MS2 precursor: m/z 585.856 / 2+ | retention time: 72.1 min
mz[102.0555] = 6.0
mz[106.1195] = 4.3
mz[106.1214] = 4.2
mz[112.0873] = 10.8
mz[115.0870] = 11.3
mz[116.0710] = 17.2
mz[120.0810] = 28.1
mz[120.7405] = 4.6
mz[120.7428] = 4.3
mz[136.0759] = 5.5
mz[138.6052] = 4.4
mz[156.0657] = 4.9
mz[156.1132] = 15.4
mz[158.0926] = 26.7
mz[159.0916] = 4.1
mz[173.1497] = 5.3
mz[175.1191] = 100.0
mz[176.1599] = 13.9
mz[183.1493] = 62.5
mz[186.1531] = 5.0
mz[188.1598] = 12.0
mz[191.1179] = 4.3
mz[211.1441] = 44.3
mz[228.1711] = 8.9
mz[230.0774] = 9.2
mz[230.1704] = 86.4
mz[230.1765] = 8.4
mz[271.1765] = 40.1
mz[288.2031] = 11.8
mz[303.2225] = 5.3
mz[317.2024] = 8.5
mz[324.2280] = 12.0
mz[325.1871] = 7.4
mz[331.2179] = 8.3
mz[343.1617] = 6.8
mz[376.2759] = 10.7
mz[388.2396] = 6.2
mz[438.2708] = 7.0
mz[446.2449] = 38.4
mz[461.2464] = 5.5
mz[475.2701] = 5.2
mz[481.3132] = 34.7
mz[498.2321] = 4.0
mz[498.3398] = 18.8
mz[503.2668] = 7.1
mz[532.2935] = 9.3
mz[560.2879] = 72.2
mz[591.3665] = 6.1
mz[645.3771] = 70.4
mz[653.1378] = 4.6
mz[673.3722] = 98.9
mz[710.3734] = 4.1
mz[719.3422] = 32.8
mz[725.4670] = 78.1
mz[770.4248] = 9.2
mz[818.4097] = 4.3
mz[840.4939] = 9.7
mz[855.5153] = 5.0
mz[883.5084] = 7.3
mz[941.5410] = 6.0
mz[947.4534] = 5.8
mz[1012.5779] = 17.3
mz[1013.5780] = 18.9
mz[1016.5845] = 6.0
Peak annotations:
* 175.1191 = y1 +R
* 288.2031 = y2 +I
* 498.3398 = y4 +PI
* 725.4670 = y7 +GGL
* 840.4939 = y8 +D
* 331.2179 = b1 +(tmt)-T
* 446.2449 = b2 +D
* 503.2668 = b3 +G
* 560.2879 = b4 +G
* 673.3722 = b5 +L
* 770.4248 = b6 +P
* 883.5084 = b7 +I
* 158.0926 = y1-NH3
* 271.1765 = y2-NH3
* 481.3132 = y4-NH3
* 303.2225 = a1
* 475.2701 = a3
* 532.2935 = a4
* 645.3771 = a5
* 855.5153 = a7
* 183.1493 = internal-LP-CO
* 211.1441 = internal-LP
* 230.0774 = internal-DGG
* 324.2280 = internal-LPI
* 325.1871 = internal-GGLP
* 343.1617 = internal-DGGL
* 112.0873 = imm(R-NH3)
* 230.1704 = tag ion
Sequence: (tmt)-TDGGLPIIR
Probability: 0.99
Modified residues: a TMT 6/10/11-plex tag on the N-terminus; Elemental formula: C49[13C]4H92N13[15N]O15; Intensity explained: 74%; Protein: Serine/threonine-protein phosphatase 4 regulatory subunit 3 (flfl, Q9VFS5); Protein's organism: Drosophila melanogaster

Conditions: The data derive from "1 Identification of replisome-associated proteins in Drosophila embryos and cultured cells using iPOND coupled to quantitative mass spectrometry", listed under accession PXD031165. Species of origin: Drosophila melanogaster. Sample details: material: whole embryos; time: 3-5 h after egg laying (post-MZT); extract: iPOND streptavidin pull-down of EdU-labelled nascent chromatin; multiplexed conditions: EdU pulse and thymidine chase replicates. The digesting enzyme was trypsin. Fragmentation used: HCD.